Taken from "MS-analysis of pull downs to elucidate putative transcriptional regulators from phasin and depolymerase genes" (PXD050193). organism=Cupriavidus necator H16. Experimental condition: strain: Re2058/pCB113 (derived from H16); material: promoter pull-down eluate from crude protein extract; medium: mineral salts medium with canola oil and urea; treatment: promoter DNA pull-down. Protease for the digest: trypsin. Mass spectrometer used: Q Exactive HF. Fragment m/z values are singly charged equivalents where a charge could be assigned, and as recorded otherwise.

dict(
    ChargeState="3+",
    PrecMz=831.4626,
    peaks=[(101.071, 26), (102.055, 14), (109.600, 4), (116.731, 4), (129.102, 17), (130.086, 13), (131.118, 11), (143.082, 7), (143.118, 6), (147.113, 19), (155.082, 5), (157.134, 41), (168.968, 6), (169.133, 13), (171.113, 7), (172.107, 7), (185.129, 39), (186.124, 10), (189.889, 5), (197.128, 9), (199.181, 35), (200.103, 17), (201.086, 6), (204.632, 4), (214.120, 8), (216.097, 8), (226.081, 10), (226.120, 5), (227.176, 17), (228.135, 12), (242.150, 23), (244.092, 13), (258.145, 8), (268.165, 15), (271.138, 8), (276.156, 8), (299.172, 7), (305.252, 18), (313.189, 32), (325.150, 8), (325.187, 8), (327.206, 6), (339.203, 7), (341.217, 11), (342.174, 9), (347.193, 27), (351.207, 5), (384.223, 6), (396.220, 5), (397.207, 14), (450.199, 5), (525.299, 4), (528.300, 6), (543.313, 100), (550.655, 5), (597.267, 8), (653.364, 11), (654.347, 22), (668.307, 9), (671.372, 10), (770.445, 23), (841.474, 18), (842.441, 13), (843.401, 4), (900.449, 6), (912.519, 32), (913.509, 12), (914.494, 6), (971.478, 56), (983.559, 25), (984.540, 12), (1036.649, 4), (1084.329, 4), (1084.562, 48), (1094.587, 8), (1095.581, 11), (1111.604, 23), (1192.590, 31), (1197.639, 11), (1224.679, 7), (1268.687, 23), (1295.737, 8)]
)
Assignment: ALSAK[Carbamidomethyl]DAQELLAIQAAAVQPVAEK, 30%; or [Carbamidomethyl]-ALSAKDAQELLAIQAAAVQPVAEK, 20%; or ALSAKD[Carbamidomethyl]AQELLAIQAAAVQPVAEK, 15%
Identified fragments under the best match: imm. Q 101.071, imm. E 102.055, y1-H2O 129.102, y1-NH3 130.086, AA internal 143.082, AV-CO internal 143.118, y1 147.113, a2 157.134, PV-CO internal 169.133, AV internal 171.113, AQ-CO internal 172.107, b2 185.129, PV internal 197.128, LL-CO internal 199.181, AQ internal 200.103, AE internal 201.086, AAA internal 214.120, QP internal 226.120, LL internal 227.176, VQ internal 228.135, IQ internal 242.150, y2-H2O 258.145, PVA internal 268.165, QAA internal 271.138, y2 276.156, AVQ internal 299.172, AIQ internal 313.189, b4-H2O 325.187, y3 347.193, AIQA internal 384.223, PVAE internal 397.207, y5-H2O 525.299, y5 543.313, y6-H2O 653.364, y6-NH3 654.347, y6 671.372, y7 770.445, y8 841.474, b8 842.441, y9 912.519, b9 971.478, y10 983.559, b10 1084.562, y11-NH3 1094.587, y11-NH3+i 1095.581, y11 1111.604, b11 1197.639, y12 1224.679, b12 1268.687, y13 1295.737